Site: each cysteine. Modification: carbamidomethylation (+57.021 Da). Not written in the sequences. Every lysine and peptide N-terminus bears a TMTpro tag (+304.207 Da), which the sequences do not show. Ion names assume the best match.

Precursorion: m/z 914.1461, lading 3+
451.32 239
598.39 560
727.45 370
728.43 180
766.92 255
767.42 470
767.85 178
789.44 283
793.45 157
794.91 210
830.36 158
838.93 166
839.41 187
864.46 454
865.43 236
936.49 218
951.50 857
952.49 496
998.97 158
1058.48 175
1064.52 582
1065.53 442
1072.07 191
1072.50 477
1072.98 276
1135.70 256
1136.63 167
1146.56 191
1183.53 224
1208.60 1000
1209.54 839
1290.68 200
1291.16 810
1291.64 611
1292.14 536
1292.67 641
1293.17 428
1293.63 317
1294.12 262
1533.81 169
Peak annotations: 451.32: y1 +K | 598.39: y2 +F | 727.45: y3 +E | 864.46: y4 +H | 951.50: y5 +S | 1135.70: y7 +AI | 767.42: y11++ | 1058.48: y16++ | 1183.53: y18++ +SY | 789.44: b4 | 936.49: b5 +F | 1208.60: b8 +QGS | 1072.50: b17++ | 1290.68: y9-NH3 | 838.93: y13++ or b13++ | 998.97: b16-NH3++ or b16-H2O++ | 1064.52: b6 or y6 | 728.43: y3 isotope | 865.43: y4 isotope | 952.49: y5 isotope | 1136.63: y7 isotope | 1209.54: b8 isotope
Peptide call: ASYYFQGSPQTAAISHEFK (prob. 0.99)
Modifications: only the fixed ones | Chemical formula: C114[13C]14H188N26[15N]4O36 | Error: +0.4 ppm | Explained intensity: 59% | Bond coverage: 11 of 18 | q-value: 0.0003 | Source protein: Secreted protein (KY5_6564, A0A291QJ30) | Location: 124-142 | Stretches of unproven order: S2-Y3, Q6-S8, P9-A12, A13-I14

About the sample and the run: Source species: Streptomyces formicae. Digested with trypsin. The peptide ions were fragmented by CID; the mass spectrometer was Orbitrap Eclipse. Fragments were measured at unit resolution, so match them within 0.5 m/z.